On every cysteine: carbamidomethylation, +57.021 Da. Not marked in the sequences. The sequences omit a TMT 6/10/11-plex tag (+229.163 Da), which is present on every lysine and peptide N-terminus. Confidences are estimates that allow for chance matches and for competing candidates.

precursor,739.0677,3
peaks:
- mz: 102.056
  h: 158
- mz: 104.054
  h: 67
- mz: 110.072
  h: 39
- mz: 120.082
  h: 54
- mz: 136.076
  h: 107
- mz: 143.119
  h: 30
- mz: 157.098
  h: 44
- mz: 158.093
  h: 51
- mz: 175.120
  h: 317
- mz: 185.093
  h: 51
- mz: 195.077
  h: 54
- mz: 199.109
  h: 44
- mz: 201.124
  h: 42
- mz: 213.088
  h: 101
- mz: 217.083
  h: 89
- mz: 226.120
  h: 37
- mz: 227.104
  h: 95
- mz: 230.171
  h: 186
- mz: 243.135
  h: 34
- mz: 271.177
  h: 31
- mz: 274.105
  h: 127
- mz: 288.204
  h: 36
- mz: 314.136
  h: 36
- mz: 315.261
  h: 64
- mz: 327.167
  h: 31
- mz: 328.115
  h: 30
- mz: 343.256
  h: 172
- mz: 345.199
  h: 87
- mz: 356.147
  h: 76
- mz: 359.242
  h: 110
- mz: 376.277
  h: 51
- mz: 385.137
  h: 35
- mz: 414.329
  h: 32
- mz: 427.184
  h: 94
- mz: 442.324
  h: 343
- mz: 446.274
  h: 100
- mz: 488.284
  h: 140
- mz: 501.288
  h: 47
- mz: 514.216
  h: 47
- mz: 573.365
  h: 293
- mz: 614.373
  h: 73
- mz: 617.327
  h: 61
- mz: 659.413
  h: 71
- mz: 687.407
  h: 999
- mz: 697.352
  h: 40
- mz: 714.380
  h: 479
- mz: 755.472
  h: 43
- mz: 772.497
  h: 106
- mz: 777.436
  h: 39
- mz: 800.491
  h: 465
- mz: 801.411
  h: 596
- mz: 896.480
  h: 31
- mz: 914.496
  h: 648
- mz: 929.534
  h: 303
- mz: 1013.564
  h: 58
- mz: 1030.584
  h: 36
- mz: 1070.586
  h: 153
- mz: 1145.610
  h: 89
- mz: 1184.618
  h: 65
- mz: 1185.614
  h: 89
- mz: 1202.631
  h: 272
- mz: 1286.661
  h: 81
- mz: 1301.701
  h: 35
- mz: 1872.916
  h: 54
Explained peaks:
687.407 → b4
914.496 → y8
801.411 → y7
714.380 → y6
800.491 → b5
442.324 → b2
175.120 → y1
929.534 → b6
573.365 → b3
1202.631 → b9
230.171 → intact tag
343.256 → b1
102.056 → imm. E
1070.586 → y10
488.284 → y4
274.105 → int TDG
359.242 → y3
772.497 → a5
227.104 → int PE
427.184 → int PEEA
1145.610 → b8
1185.614 → y11
217.083 → int TD
1286.661 → y12
356.147 → int PEE
659.413 → a4
104.054 → imm. M
1184.618 → b9-18
315.261 → a1
617.327 → y5
1013.564 → y9
185.093 → int SP
158.093 → y1-17
199.109 → int PE-28
157.098 → int GV
201.124 → int IS
697.352 → y6-17
314.136 → int SPE
288.204 → y2
1030.584 → b7
1301.701 → b10
243.135 → int IE
414.329 → a2
271.177 → y2-17
896.480 → y8-18
Plausible peptides:
1. LVMNIETDGVISPEEAIR [0.99]
PTMs: only the fixed ones
Chemical formula: C93[13C]4H164N23[15N]O32S
Theoretical neutral mass: 2214.1769 Da
Error: +2.0 ppm
Explained intensity: 87%
Backbone bonds with an ion: 17 of 17
Protein match: DNA-directed RNA polymerase subunit alpha (rpoA, Q0K645)
Protein's organism: Cupriavidus necator

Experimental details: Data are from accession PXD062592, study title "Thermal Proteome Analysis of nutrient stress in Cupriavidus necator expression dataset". Sample: Cupriavidus necator H16. The study examines how Cupriavidus necator H16 responds to nitrogen limitation, which induces PHA bioplastic production. Cells were grown 48 h in minimal gluconate medium with full or limited ammonium. They were compared by expression proteomics and by TMT-labelled thermal proteome profiling of intact cells across a heat gradient. The proteins had been digested by trypsin. Spectrometer: Q Exactive. Note that fragments of known charge are reported as if singly charged.